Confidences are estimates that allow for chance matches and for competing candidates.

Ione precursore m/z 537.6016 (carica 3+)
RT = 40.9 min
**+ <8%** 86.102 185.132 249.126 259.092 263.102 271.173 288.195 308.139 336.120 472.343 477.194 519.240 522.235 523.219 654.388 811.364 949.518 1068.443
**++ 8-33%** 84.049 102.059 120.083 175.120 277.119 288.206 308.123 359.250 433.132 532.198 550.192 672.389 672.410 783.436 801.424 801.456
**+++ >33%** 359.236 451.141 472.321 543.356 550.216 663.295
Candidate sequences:
- (cam)-DYDVLFEEAIALR	0.70
Observed mass: 1609.783 Da
Matched peaks:
- b(3), 451.141
- b(4), 550.216
- y(5), 543.356
- y(4), 472.321
- b(5), 663.295
- y(3), 359.236
- y(6), 672.410
- immonium F, 120.083
- a(2), 308.123
- y(7), 801.456
- int FE, 277.119
- y(1), 175.120
- b(3)-H2O, 433.132
- y(7)-H2O, 783.436
- y(2), 288.206
- b(4)-H2O, 532.198
- b(2), 336.120
- int EE, 259.092
- int FEEA, 477.194
- y(2)-NH3, 271.173
- y(6)-H2O, 654.388
- b(8), 1068.443

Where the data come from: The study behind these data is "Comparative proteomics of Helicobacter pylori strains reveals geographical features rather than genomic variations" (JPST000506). Digestion of the proteins employed trypsin.